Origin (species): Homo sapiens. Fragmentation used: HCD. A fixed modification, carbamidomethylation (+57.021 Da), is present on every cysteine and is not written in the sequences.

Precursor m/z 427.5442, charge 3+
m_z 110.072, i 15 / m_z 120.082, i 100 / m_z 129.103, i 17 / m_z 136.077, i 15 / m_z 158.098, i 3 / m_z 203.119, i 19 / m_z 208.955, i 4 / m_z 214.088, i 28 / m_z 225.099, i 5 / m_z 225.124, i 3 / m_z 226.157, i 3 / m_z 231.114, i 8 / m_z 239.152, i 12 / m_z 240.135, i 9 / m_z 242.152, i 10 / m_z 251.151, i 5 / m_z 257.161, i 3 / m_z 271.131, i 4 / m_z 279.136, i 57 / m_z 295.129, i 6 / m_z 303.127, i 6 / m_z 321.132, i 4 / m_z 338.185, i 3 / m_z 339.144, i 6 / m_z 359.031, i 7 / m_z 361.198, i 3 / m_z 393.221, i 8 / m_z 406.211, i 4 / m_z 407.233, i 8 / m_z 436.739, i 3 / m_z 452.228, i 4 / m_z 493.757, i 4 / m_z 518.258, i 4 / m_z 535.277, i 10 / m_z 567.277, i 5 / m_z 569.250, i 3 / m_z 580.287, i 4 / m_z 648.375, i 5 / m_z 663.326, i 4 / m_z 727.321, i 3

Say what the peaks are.
y2: 279.136
y3: 407.233
y5: 648.375
y6^2: 393.221
y7^2: 436.739
y8^2: 493.757
y9^2: 567.277
y4-17: 518.258
y9-64^2: 535.277
b2-64: 231.114
b5-64: 569.250
prec-64^3: 406.211
int SH: 225.099
int KP: 226.157
int LQ: 242.152
int HL: 251.151
int QK: 257.161
int NSH-18: 321.132
int SHL: 338.185
int NSH: 339.144
int NSHL: 452.228
imm(H): 110.072
imm(F): 120.082
imm(Y): 136.077

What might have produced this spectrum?
FM[+15.9949]NSHLQKPY
Assignment confidence: firm, 99%

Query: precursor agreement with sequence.
A theoretical m/z of 427.5413 puts the error at +6.9 ppm.